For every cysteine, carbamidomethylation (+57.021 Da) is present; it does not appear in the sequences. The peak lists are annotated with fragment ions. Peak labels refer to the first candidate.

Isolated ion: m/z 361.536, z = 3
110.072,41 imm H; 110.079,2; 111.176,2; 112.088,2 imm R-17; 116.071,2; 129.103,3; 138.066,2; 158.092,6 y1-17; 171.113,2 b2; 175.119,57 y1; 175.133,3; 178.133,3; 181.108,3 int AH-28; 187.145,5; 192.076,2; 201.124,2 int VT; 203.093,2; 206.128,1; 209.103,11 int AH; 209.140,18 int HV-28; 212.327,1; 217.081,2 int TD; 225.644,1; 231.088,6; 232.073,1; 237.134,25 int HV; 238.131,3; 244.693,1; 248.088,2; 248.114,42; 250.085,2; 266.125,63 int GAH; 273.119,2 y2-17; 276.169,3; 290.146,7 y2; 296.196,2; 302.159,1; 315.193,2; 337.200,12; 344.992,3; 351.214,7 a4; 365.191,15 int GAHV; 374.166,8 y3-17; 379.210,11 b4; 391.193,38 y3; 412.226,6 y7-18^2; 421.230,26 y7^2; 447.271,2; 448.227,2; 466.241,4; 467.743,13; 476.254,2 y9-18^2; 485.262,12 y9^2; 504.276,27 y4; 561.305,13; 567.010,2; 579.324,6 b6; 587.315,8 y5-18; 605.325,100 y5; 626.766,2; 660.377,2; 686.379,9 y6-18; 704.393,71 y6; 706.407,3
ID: LGAHVTITDR - high
Mods: none
Formula: C46H79N15O15
Matched intensity: 79%
Source protein: Protein N-lysine methyltransferase METTL21A (METTL21A, Q8WXB1)
Neutral mass: 1081.586 Da

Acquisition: Sample source (organism): Homo sapiens. MS2 fragmentation method: HCD.